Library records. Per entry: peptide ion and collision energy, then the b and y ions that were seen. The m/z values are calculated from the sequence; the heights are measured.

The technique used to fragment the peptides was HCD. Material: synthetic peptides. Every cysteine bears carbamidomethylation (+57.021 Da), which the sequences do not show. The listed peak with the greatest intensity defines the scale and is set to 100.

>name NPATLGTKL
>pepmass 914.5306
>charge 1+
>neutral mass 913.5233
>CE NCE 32
MZ	int	annotation
212.103	69.9	b2
260.197	28.8	y2
283.140	47.9	b3
384.188	100.0	b4
418.266	68.5	y4
497.272	35.6	b5
531.350	67.1	y5
554.293	43.8	b6
632.398	83.5	y6
655.341	35.6	b7
703.435	21.9	y7
783.436	39.7	b8
800.488	83.5	y8
//

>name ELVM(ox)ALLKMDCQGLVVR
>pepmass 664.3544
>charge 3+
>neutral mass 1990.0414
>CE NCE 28
MZ	int	annotation
175.119	10.0	y1
243.134	36.0	b2
274.187	6.0	y2
342.202	8.0	b3
373.256	13.0	y3
416.229	5.0	y7++
486.340	8.0	y4
489.238	3.0	b4
539.263	2.0	y9++
543.361	39.0	y5
560.275	3.0	b5
603.310	37.0	y10++
659.852	45.0	y11++
671.420	13.0	y6
673.359	3.0	b6
716.394	42.0	y12++
751.913	93.0	y13++
786.443	2.0	b7
825.430	100.0	y14++
831.451	14.0	y7
874.965	40.0	y15++
931.507	1.0	y16++
946.477	15.0	y8
1077.518	21.0	y9
1205.613	7.0	y10
1318.697	3.0	y11
//

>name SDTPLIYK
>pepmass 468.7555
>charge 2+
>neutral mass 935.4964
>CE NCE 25
MZ	int	annotation
147.113	10.0	y1
203.066	59.0	b2
304.114	23.0	b3
310.176	22.0	y2
317.202	17.0	y5++
367.726	27.0	y6++
423.260	11.0	y3
514.251	2.0	b5
536.344	9.0	y4
627.335	2.0	b6
633.397	100.0	y5
734.445	63.0	y6
849.472	8.0	y7
//

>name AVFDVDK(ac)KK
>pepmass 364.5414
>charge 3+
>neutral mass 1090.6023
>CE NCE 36
MZ	int	annotation
147.113	23.0	y1
171.113	45.0	b2
223.160	16.0	y3++
275.208	86.0	y2
280.674	5.0	y4++
330.208	18.0	y5++
387.721	11.0	y6++
445.313	100.0	y3
461.256	4.0	y7++
560.340	99.0	y4
659.409	59.0	y5
774.436	66.0	y6
921.504	2.0	y7
//

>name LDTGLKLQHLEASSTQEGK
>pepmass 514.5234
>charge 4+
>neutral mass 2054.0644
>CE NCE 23
MZ	int	annotation
147.113	4.8	y1
204.134	11.9	y2
229.118	28.6	b2
231.121	4.8	y4++
281.645	11.9	y5++
325.161	7.1	y6++
330.166	2.4	b3
333.177	14.3	y3
373.889	2.4	b10+++
416.903	4.8	b11+++
440.582	4.8	b12+++
461.235	33.3	y4
469.593	7.1	b13+++
503.788	9.5	b9++
525.259	2.4	y10++
556.969	2.4	y15+++
560.330	4.8	b10++
562.283	26.2	y5
575.976	11.9	y16+++
609.658	90.5	y17+++
624.851	9.5	b11++
636.994	4.8	b18+++
648.001	100.0	y18+++
649.315	19.0	y6
660.370	23.8	b12++
703.886	16.7	b13++
714.360	4.8	y13++
736.347	9.5	y7
747.402	14.3	b14++
797.925	4.8	b15++
807.384	4.8	y8
936.427	4.8	y9
//